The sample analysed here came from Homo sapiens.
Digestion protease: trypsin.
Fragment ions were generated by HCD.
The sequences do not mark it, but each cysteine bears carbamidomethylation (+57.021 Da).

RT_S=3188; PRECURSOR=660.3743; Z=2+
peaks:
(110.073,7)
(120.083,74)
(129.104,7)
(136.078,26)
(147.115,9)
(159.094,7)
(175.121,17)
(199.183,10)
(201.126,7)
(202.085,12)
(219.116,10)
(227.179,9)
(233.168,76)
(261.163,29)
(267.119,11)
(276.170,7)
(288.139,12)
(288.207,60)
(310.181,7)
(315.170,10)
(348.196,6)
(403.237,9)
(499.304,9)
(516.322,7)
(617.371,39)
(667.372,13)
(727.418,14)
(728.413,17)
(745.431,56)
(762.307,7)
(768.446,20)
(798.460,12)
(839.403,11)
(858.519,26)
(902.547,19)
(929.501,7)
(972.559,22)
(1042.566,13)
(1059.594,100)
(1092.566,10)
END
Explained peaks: Imm-F 120.083, y1 175.121, int LS 201.126, int SN 202.085, a2 233.168, b2 261.163, y2 288.207, int LSN 315.170, b3 348.196, y3 403.237, y4 516.322, y5 617.371, y6-H2O 727.418, y6 745.431, y7 858.519, y8 972.559, y9-NH3 1042.566, y9 1059.594
Rank 1: FLSNLQTLDLR, probability 99%
Calculated monoisotopic mass: 1318.7245 Da; Error: +7.2 ppm; Matched intensity: 70%; Bond coverage: 9 of 10; Protein match: Leucine-rich repeats and immunoglobulin-like domains protein 2 (LRIG2, O94898); Residues: 357-367; Organism: Homo sapiens; Measured neutral mass: 1318.734 Da; Residues the ladder does not order: F1-L2